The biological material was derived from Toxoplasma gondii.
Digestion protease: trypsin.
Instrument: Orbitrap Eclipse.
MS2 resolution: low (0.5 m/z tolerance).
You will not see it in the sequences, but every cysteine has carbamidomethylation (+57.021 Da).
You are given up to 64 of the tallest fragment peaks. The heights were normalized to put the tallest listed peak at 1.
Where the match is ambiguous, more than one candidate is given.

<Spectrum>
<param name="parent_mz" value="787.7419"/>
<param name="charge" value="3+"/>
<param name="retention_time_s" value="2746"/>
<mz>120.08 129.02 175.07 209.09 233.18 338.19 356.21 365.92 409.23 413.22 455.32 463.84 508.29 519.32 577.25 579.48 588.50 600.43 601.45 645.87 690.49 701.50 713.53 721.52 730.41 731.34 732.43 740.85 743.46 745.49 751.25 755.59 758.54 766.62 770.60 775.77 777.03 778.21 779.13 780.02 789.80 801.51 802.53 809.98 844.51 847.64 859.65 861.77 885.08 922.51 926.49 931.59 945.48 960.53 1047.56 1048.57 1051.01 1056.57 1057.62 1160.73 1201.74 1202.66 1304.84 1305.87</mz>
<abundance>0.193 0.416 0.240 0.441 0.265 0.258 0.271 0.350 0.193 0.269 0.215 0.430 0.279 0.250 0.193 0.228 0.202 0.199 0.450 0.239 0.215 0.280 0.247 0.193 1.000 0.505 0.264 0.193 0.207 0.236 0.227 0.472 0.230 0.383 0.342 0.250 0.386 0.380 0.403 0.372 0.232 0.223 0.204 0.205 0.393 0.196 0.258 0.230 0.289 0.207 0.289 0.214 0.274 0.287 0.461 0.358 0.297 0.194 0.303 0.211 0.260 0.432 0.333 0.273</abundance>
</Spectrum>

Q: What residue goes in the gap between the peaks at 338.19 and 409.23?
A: The spacing of 71.04 matches alanine (A), whose residue mass is 71.04.

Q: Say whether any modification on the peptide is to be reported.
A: Yes, report oxidation on M7.

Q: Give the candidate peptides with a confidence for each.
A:
  AHEAVSM[Oxidation]TTLSGLSTSANQALKK (near certain)

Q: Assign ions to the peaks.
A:
701.50  y(6)
859.65  y(8)
960.53  y(9)
1047.56  y(10)
1160.73  y(11)
1304.84  y(13)
209.09  b(2)
338.19  b(3)
409.23  b(4)
508.29  b(5)
1057.62  b(10)
601.45  b(12)(2+)
600.43  y(12)-18(2+)
801.51  y(16)-18(2+)
577.25  b(6)-18
926.49  b(9)-18
1048.57  y(10)+i
1305.87  y(13)+i

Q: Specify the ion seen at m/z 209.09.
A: That peak, m/z 209.09, is b(2): the first 2 residues (AH), charge 1+.